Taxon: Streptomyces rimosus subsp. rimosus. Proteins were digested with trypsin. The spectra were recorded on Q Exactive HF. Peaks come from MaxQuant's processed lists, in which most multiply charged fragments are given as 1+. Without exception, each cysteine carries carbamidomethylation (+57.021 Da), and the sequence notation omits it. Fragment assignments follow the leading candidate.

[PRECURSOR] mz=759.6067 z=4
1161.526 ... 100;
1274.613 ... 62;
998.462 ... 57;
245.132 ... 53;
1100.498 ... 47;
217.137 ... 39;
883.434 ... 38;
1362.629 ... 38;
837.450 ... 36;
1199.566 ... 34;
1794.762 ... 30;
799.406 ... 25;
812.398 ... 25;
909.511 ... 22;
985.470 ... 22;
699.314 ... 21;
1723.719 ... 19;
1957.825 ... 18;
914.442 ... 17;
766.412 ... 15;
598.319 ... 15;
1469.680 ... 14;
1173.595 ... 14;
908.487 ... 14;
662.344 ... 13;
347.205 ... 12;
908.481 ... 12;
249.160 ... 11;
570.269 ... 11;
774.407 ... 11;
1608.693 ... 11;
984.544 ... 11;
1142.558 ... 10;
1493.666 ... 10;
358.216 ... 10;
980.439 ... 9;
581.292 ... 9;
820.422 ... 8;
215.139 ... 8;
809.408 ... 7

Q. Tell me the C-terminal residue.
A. R, arginine.

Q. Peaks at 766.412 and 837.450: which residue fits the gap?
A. Delta = 71.038; match: alanine (A) (residue mass 71.037).

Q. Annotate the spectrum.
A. 347.21 = y3 | 581.29 = b6-NH3 | 598.32 = b6 | 662.34 = y6 | 766.41 = b8 | 799.41 = y7 | 820.42 = b9-NH3 | 837.45 = b9 | 908.48 = b10 | 914.44 = y8 | 985.47 = y9 | 1100.50 = y10 | 1199.57 = y11 | 1362.63 = y12 | 1493.67 = y13 | 1608.69 = y14 | 1723.72 = y15 | 1794.76 = y16 | 1957.83 = y17

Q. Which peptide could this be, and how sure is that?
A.
* LAANEVPAAAAVYADDMYVDADHSLDTAR (99%)

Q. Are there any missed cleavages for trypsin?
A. None were missed.

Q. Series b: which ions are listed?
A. b6, b8, b9 and b10.

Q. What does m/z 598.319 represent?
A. m/z 598.319 is due to b6, that is, the first 6 residues (LAANEV), charge 1+.

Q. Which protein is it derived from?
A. Proline iminopeptidase (pip, A0ABY3Z9L5), residues 371 to 399.